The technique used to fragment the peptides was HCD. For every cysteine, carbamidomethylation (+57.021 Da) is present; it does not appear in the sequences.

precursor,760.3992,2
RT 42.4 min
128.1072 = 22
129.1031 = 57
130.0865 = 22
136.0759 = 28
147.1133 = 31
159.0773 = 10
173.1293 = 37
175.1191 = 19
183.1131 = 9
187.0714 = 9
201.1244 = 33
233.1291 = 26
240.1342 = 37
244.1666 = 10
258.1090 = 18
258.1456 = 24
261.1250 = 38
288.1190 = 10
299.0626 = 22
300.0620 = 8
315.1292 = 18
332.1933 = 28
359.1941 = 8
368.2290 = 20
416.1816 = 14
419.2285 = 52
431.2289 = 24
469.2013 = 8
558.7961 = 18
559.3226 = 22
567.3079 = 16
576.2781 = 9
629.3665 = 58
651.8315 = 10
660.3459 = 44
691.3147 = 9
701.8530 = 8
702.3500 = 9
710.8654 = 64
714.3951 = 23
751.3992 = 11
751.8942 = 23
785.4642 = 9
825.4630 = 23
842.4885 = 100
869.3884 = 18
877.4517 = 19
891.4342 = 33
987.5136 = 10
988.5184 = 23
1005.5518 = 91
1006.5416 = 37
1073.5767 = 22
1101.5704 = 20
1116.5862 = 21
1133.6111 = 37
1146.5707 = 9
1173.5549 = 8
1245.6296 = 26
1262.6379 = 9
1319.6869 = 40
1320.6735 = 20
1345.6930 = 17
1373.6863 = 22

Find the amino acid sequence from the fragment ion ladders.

The precursor's neutral mass is 1518.784 Da, given m/z 760.3992 and charge 2+.

y series, read from the C-terminus, starting from water plus a proton (19.018):
y1 147.1133: +128.0955 = K
y3 332.1933: +185.0800 = a gap (could be A + N, or G + Q, in either order)
y4 419.2285: +87.0352 = S
y6 629.3665: +210.1380 = a gap (could be L/I + P, in either order)
y7 785.4642: +156.0977 = R
y8 842.4885: +57.0243 = G
y9 1005.5518: +163.0633 = Y
y10 1133.6111: +128.0593 = Q
y11 1262.6379: +129.0268 = E
Gap from the last y ion to MH+: 257.15 = a gap (could be E + K, or R + T, in either order)

From the N-terminus, the b series, with one proton (1.007) as its origin:
b2 201.1244: +200.1171 = a gap (could be L/I + S, or T + V, in either order)
b3 258.1456: +57.0212 = G
b(n) 891.4342: +633.2886 = an open gap
b(n) 1101.5704: +210.1362 = a gap (could be L/I + P, in either order)
b(n) 1245.6296: +144.0592 = a gap (could be G + S, in either order)
b(n) 1373.6863: +128.0567 = Q
From the end of the b ladder to the whole peptide (MH+, less water): 128.09 = K

The complement of y 332.1933 lies 57.02 from b 1245.6296: G

Sequence with mass gaps: <gap 200.1171>GEQYGR<gap 210.1362>SGQK.

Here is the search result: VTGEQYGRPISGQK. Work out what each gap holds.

200.1171 = VT (calculated 200.116)
210.1362 = PI (calculated 210.137)
Peptide mass: 1518.779 Da (calculated).

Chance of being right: 99%
Explained peaks:
y1-H2O: 129.1031
y1-NH3: 130.0865
Imm-Y: 136.0759
y1: 147.1133
internal TG: 159.0773
a2: 173.1293
b2-H2O: 183.1131
internal GE: 187.0714
b2: 201.1244
b3-H2O: 240.1342
internal EQ: 258.1090
b3: 258.1456
internal TGE: 288.1190
internal GEQ: 315.1292
y3: 332.1933
internal TGEQ: 416.1816
y4: 419.2285
y10-NH3++: 558.7961
y10++: 567.3079
y6: 629.3665
y12-NH3++: 651.8315
y12++: 660.3459
y13-H2O++: 701.8530
y13-NH3++: 702.3500
y13++: 710.8654
parent-H2O++: 751.3992
parent-NH3++: 751.8942
y7: 785.4642
y8-NH3: 825.4630
y8: 842.4885
b8: 891.4342
y9-NH3: 988.5184
y9: 1005.5518
a10: 1073.5767
b10: 1101.5704
y10-NH3: 1116.5862
y10: 1133.6111
b12: 1245.6296
y11: 1262.6379
y12: 1319.6869
a13: 1345.6930
b13: 1373.6863